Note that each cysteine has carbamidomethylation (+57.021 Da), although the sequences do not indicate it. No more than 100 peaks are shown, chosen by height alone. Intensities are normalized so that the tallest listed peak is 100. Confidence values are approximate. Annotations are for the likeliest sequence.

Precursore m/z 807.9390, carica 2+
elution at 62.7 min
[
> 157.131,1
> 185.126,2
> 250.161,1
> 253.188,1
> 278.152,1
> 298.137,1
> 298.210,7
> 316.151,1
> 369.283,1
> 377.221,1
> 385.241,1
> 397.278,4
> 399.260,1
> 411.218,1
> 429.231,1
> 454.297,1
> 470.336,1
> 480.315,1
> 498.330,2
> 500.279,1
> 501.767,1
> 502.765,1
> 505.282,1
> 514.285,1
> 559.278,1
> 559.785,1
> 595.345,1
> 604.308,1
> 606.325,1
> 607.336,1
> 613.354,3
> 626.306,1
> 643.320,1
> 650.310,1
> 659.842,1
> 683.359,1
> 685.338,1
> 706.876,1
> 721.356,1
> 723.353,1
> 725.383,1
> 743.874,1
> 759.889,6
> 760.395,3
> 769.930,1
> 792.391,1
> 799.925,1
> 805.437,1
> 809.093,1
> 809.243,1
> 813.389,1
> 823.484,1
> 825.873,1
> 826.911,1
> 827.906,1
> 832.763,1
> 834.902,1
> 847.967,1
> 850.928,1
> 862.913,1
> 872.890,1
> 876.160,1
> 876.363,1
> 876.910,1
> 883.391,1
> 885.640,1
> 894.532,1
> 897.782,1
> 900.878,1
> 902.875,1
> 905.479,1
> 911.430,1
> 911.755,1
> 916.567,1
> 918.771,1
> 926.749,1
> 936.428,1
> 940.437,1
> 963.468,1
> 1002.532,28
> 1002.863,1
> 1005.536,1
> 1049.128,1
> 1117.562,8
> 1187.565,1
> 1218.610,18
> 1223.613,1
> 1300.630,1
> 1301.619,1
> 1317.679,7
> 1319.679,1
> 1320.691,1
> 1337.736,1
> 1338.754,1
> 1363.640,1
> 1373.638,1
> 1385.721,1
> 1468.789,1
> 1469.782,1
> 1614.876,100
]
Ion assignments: 157.131 [a2], 185.126 [b2], 278.152 [y2], 298.210 [b3], 316.151 [int. VTD], 377.221 [y3], 397.278 [b4], 470.336 [a5], 480.315 [b5-H2O], 498.330 [b5], 501.767 [y9 2+], 505.282 [y4], 559.278 [y10 2+], 559.785 [y10 2+ 13C], 595.345 [b6-H2O], 606.325 [y5], 613.354 [b6], 706.876 [y13-H2O 2+], 721.356 [y6], 792.391 [y7], 823.484 [b8], 894.532 [b9], 905.479 [y8], 1002.532 [y9], 1117.562 [y10], 1218.610 [y11], 1300.630 [y12-NH3], 1317.679 [y12], 1337.736 [b13], 1468.789 [b14], 1469.782 [b14 13C], 1614.876 [parent]
Top hit: AIIVTDPLADTQVMK
Assignment confidence: good, 90%
PTMs: none; Error: -4.0 ppm; Explained intensity: 86%; Organism: Cuniculiplasma divulgatum; Precursor neutral mass: 1613.863 Da

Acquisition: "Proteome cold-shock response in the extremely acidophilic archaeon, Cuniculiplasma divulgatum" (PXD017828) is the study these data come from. This one is from Cuniculiplasma divulgatum. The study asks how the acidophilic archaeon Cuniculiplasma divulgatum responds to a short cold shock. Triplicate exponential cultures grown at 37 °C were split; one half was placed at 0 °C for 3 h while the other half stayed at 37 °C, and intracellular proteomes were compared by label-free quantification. Conditions of this sample: strain: S5 (JCM 30642T); material: cells; medium: modified DSMZ medium 88. Enzyme: trypsin.